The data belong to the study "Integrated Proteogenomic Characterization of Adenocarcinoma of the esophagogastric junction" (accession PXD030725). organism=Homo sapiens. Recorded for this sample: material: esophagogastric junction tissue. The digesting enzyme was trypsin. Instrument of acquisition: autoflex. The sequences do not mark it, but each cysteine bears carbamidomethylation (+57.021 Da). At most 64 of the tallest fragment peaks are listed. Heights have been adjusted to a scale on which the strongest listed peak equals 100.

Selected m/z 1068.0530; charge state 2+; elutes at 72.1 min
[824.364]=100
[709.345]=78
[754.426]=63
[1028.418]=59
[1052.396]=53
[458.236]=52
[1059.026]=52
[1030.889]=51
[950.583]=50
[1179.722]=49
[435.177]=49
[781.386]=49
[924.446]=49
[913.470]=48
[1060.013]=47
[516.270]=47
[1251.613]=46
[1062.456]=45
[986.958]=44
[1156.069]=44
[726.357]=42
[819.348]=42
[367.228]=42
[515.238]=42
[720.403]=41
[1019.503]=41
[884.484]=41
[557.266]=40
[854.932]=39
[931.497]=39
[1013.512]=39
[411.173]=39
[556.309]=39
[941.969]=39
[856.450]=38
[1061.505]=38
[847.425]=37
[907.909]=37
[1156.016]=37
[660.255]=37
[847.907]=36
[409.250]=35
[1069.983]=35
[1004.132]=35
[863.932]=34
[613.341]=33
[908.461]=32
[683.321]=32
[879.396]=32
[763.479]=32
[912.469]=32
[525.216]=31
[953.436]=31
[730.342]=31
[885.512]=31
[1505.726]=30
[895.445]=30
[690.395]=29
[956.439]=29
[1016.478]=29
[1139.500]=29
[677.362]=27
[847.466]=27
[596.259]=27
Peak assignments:
* 409.250 = y3
* 411.173 = b3
* 525.216 = b4
* 556.309 = y4
* 596.259 = b5
* 613.341 = y5
* 709.345 = b6
* 781.386 = b15-18^2
* 824.364 = b7
* 854.932 = b16-18^2
* 863.932 = b16^2
* 884.484 = y8
* 913.470 = b17^2
* 931.497 = y17^2
* 1059.026 = p-18^2
* 1251.613 = b11
* 1505.726 = b14-17
Candidate peptides:
  LCHNALDVQSLSALGFVYK - confident, 98%
PTMs: only the fixed ones
Formula: C96H151N25O28S
Calculated monoisotopic mass: 2134.0881 Da
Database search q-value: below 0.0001
Protein match: Interferon-induced protein with tetratricopeptide repeats 5 (IFIT5, Q13325)
Measured neutral mass: 2134.091 Da
Residues the ladder does not order: L1-C2, V8-L11, S12-L14, Y18-K19